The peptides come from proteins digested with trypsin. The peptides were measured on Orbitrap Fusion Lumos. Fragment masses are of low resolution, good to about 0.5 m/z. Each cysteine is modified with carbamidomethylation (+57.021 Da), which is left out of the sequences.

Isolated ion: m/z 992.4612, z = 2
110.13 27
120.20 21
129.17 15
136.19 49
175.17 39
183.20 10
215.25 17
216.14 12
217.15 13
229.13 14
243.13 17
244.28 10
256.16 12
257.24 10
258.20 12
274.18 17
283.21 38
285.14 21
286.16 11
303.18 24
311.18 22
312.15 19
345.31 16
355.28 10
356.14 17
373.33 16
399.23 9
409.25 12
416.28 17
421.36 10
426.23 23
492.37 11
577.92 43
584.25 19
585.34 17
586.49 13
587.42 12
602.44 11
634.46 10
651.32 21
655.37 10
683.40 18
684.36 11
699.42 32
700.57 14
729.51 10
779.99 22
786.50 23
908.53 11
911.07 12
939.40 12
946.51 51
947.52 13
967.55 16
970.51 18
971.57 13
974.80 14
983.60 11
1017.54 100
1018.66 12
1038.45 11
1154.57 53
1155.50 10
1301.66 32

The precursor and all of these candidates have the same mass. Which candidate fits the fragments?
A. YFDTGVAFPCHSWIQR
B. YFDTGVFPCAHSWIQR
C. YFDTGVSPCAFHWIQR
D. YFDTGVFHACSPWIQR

D

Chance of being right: 99%
What each peak is: Imm-H 110.13, Imm-F 120.20, y1+ 175.17, a2+ 283.21, y2-H2O+ 285.14, y2+ 303.18, b2+ 311.18, y3+ 416.28, b3+ 426.23, y9++ 577.92, b5+ 584.25, y4+ 602.44, y10++ 651.32, a6+ 655.37, b6+ 683.40, y5+ 699.42, y5+ 13C 700.57, y12++ 729.51, y13++ 779.99, y6+ 786.50, y15++ 911.07, y7+ 946.51, y7+ 13C 947.52, b8+ 967.55, precursor-H2O++ 983.60, y8+ 1017.54, y8+ 13C 1018.66, b9+ 1038.45, y9+ 1154.57, y9+ 13C 1155.50, y10+ 1301.66